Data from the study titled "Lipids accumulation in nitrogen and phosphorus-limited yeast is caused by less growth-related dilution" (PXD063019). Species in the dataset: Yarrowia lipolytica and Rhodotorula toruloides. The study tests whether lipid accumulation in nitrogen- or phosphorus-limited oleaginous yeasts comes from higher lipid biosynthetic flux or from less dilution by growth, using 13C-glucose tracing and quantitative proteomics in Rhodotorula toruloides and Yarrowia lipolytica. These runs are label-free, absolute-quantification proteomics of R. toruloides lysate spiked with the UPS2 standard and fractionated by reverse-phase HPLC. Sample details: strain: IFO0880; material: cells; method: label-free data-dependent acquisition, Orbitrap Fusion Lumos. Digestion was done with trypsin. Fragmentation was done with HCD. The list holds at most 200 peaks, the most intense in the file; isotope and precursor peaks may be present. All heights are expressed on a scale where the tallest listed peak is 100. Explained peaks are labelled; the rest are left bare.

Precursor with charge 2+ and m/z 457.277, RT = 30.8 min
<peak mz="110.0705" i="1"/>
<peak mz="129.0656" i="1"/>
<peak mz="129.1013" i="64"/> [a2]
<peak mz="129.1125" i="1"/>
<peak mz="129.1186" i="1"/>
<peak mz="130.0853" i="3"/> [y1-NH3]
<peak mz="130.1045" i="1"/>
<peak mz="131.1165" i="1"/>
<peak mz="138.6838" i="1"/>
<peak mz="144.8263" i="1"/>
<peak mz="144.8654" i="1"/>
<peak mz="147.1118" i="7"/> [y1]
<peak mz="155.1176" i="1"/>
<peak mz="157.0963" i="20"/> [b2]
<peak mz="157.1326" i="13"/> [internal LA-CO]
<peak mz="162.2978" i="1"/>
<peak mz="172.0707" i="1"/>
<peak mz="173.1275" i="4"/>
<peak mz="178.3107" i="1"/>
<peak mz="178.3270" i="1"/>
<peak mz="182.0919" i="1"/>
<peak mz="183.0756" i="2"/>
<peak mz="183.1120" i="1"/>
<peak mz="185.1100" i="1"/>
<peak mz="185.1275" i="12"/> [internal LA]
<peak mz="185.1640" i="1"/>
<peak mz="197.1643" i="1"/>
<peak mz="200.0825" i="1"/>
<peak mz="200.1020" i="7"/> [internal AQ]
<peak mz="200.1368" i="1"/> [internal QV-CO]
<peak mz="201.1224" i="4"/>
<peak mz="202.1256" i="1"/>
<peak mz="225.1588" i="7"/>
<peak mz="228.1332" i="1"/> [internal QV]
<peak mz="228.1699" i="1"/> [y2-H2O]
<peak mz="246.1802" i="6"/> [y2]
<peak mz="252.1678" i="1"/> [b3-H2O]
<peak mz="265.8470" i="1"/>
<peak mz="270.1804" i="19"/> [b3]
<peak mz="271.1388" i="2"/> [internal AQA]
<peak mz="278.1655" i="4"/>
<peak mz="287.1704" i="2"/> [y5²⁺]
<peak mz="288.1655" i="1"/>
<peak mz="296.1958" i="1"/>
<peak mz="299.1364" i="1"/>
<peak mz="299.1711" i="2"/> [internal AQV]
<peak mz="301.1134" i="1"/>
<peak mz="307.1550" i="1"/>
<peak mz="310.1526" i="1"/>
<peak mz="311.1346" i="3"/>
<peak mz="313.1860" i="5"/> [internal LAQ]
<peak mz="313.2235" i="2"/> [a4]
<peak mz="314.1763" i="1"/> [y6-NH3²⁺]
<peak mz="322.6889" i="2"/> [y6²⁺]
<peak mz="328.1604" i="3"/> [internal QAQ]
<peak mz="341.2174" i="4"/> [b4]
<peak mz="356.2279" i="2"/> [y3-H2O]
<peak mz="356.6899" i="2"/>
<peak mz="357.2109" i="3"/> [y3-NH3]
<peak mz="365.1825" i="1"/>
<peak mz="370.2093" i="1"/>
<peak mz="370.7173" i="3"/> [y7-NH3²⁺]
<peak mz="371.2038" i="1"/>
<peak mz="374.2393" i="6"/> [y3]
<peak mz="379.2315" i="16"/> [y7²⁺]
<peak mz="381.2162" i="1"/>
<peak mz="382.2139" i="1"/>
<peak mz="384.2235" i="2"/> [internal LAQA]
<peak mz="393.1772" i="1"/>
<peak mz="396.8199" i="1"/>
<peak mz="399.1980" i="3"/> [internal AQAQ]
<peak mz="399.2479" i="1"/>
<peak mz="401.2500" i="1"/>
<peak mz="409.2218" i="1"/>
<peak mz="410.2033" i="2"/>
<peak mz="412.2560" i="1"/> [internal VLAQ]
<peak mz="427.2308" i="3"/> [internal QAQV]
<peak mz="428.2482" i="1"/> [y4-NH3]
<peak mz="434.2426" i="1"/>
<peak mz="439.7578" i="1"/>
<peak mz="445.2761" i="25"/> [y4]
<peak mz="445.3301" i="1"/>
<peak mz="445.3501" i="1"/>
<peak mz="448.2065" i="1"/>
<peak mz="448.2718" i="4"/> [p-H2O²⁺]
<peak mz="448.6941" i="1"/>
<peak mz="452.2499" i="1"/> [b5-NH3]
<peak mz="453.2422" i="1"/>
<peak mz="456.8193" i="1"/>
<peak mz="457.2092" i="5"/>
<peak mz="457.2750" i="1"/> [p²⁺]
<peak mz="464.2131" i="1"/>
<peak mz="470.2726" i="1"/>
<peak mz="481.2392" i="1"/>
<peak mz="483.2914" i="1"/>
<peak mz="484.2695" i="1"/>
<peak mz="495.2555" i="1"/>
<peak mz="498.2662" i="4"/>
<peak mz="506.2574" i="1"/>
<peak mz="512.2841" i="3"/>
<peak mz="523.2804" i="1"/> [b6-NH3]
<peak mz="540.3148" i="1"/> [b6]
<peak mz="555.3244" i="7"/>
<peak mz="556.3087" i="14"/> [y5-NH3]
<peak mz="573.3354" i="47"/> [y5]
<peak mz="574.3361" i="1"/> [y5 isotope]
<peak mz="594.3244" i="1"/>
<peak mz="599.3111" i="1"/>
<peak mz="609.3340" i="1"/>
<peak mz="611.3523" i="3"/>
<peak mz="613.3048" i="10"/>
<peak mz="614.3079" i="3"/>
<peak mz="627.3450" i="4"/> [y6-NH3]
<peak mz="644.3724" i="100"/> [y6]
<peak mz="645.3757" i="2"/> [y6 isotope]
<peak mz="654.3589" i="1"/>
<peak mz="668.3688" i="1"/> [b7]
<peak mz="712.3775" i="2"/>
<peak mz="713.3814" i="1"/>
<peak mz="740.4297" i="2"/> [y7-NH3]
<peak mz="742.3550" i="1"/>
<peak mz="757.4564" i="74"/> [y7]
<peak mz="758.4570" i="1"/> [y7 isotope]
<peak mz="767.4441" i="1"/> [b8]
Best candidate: GVLAQAQVK
Estimated probability: 0.99
Alternatives: none found
Mods: none
Chemical formula: C40H72N12O12
Monoisotopic mass: 912.5393 Da
Share of listed intensity explained: 83%
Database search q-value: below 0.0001
Stretches of unproven order: G1-V2